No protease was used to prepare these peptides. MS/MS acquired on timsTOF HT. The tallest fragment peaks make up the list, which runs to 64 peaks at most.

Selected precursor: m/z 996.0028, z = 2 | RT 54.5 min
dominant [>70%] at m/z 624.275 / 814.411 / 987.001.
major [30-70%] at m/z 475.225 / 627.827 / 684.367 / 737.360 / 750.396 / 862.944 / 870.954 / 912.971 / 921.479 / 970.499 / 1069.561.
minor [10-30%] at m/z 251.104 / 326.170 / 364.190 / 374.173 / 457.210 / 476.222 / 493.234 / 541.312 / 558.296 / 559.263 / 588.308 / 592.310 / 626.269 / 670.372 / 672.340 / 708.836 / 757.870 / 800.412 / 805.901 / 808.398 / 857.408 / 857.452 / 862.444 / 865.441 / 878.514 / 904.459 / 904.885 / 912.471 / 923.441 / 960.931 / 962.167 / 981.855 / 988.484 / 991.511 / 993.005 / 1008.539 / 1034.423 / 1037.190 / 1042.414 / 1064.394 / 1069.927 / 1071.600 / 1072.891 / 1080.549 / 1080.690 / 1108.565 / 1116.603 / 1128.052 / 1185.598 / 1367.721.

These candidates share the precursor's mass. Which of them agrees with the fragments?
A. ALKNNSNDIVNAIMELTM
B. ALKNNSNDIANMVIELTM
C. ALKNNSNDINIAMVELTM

A
Matched fragment ions of the b and y series: 17 for A, 9 for B and 10 for C.

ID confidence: very strong
Marked peaks:
814.41: b15^2
624.28: y5
987.00: precursor-H2O^2
921.48: b17^2
912.97: b17-NH3^2
475.23: y4-H2O
627.83: b12^2
870.95: b16^2
1069.56: b10
862.94: b16-NH3^2 isotope
737.36: y6
970.50: b9
684.37: b13^2
912.47: b17-H2O^2
541.31: b5
374.17: internal IME
805.90: b15-NH3^2
857.41: b8
808.40: y7
251.10: y2
862.44: b16-NH3^2
364.19: y3
592.31: b11^2
493.23: y4
1367.72: b13